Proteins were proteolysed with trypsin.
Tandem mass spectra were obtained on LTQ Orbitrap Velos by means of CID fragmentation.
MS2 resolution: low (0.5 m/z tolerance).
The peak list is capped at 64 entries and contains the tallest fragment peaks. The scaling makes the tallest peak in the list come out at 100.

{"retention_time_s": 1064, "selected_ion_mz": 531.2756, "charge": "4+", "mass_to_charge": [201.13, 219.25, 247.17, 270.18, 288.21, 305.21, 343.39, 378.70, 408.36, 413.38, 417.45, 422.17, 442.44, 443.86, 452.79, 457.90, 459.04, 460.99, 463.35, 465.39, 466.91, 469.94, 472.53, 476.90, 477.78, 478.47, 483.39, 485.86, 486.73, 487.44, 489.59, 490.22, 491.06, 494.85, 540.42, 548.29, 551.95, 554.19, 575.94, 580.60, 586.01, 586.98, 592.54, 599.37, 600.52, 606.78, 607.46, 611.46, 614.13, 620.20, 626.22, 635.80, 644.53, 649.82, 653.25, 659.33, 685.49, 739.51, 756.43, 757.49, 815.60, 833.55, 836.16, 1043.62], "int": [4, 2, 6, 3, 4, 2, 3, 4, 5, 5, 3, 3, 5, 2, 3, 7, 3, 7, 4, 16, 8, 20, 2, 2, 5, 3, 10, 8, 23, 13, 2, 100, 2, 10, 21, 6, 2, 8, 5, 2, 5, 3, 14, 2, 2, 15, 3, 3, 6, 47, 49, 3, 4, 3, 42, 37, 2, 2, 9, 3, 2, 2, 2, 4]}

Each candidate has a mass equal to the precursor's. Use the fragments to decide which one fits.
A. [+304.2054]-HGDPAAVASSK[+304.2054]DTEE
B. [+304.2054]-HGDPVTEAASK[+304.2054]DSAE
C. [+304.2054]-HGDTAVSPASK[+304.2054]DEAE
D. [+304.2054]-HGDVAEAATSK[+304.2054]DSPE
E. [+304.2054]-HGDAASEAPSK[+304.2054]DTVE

E
Matched b and y ions by option: 9 for A, 6 for B, 10 for C, 5 for D and 17 for E.

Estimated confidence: confident, 99%
Labelled peaks: 247.17: y2, 442.44: b1, 463.35: y4, 486.73: b7 2+, 540.42: y7 2+, 575.94: y8 2+, 592.54: b12 3+, 626.22: b13 3+, 659.33: b14 3+, 685.49: b4, 756.43: b5, 757.49: b5 13C, 1043.62: b8